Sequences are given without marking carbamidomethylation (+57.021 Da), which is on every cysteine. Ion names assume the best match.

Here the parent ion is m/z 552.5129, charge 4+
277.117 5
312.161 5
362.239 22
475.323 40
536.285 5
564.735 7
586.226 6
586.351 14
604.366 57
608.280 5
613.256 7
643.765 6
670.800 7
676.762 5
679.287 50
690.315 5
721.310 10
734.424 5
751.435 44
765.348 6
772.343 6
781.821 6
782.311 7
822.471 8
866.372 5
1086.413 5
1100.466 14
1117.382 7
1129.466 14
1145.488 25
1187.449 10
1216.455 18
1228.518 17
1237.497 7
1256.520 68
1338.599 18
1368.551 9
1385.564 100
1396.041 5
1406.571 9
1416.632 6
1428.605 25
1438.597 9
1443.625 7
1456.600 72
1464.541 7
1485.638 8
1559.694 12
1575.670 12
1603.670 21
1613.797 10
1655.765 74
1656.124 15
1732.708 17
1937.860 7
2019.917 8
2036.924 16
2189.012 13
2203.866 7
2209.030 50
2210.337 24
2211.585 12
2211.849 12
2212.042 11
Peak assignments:
mz,ion
277.117,internal FE
362.239,y3
475.323,y4
586.351,y5-H2O
604.366,y5
751.435,y6
822.471,y7
1228.518,a11
1256.520,b11
1385.564,b12
1428.605,a13
1438.597,b13-H2O
1456.600,b13
1575.670,a14
1603.670,b14
1732.708,b15
1937.860,y16
2036.924,y17
Likeliest peptide: GIVDQSQQAYQEAFEISKK with a calcium ion in place of two protons (+37.947 Da); the site is not settled [tentative, 40%]; else something else [tentative, 60%]
Neutral mass: 2206.022 Da

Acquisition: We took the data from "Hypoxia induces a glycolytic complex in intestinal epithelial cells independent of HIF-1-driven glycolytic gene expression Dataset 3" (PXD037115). The specimen is from Homo sapiens. Sample conditions: strain: Caco-2; material: cells. Peptides were produced with trypsin as the protease. The instrument in this experiment was Q Exactive. These are deconvoluted peaks, so an ion of higher charge, the precursor included, can appear at its 1+ m/z.